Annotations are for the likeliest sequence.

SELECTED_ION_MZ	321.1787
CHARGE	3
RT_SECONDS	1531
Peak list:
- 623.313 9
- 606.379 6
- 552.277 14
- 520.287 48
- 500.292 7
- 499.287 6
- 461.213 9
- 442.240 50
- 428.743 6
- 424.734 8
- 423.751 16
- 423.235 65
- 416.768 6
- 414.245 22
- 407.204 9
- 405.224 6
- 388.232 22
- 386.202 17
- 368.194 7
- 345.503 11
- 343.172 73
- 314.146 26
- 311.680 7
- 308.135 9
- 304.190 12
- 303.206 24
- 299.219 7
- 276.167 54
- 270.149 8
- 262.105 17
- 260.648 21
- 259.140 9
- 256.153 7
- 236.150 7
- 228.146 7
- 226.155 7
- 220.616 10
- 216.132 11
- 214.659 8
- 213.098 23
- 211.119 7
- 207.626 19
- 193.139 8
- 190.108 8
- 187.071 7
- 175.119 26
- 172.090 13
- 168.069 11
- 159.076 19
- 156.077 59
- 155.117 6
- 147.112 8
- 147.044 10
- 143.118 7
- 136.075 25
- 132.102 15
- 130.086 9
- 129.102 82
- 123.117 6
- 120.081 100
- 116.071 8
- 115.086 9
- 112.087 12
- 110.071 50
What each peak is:
- 112.09: imm. R-NH3
- 120.08: imm. F
- 159.08: a2
- 172.09: b3 2+
- 175.12: y1
- 187.07: b2
- 228.15: internal AR
- 259.14: y2-NH3
- 260.65: y4 2+
- 270.15: b5 2+
- 276.17: y2
- 343.17: b3
- 388.23: y6 2+
- 405.22: y3-H2O
- 414.25: a4
- 423.24: y3
- 423.75: y7 2+
- 442.24: b4
- 520.29: y4
Assignment: DARVPFTR
Posterior probability: 99%
Competing matches: none close
Mods: none | Monoisotopic mass: 960.5141 Da | Mass error: +0.2 ppm | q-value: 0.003 | Protein match: Zinc finger SWIM domain-containing protein 4 (ZSWIM4, Q9H7M6) | Location: 95-102 | Taxon: Homo sapiens

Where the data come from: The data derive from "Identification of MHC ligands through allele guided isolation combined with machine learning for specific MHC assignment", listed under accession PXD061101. Sample origin: Homo sapiens. W6/32 immunoprecipitation of MHC class I from CHAPS lysates, TFA elution, split onto C18 Sep-Pak with 5/20/35/50% ACN or sequential elution, C18 desalting; nanoLC (EASY-nLC 1200, C18-AQ, 44 min) on Orbitrap Exploris 480 / Q Exactive, DDA. Conditions of this sample: strain: LP-1; material: cell line MHC class I immunopeptides; extract: sequential acetonitrile elution (mix). The spectra come from peptides that were not subjected to protease digestion. The method of fragmentation was HCD.